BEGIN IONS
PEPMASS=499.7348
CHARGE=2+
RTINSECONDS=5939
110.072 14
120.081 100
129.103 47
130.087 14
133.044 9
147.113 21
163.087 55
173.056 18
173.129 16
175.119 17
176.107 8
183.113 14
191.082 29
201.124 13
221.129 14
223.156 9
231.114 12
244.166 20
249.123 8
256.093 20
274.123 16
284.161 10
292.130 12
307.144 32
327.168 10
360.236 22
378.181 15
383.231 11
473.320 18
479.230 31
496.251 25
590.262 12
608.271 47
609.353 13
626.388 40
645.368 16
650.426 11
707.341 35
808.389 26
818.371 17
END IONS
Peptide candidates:
* [Carbamyl]-FTVETAC[Carbamidomethyl]K - 99%
Calculated mass: 997.4539 Da
Mass error: +1.2 ppm
Cleavages seen: 7 of 7
Protein: DNA topoisomerase 2-beta (TOP2B, Q02880)
Precursor neutral mass: 997.455 Da
Fragment assignments: immonium F = 120.08 | y1-H2O = 129.10 | y1-NH3 = 130.09 | immonium C(cam) = 133.04 | y1 = 147.11 | a1 = 163.09 | internal TV-CO = 173.13 | internal TV-H2O = 183.11 | b1 = 191.08 | internal TV = 201.12 | y4-H2O++ = 231.11 | b2 = 292.13 | y2 = 307.14 | y3 = 378.18 | y4 = 479.23 | y5-H2O = 590.26 | y5 = 608.27 | y6 = 707.34 | y7 = 808.39

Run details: Species: Homo sapiens. Recorded for this sample: strain: HEK293T; material: cells; method: Q Exactive, data-dependent MS/MS. Peptides were generated by digestion with trypsin. For these spectra the fragmentation method was HCD.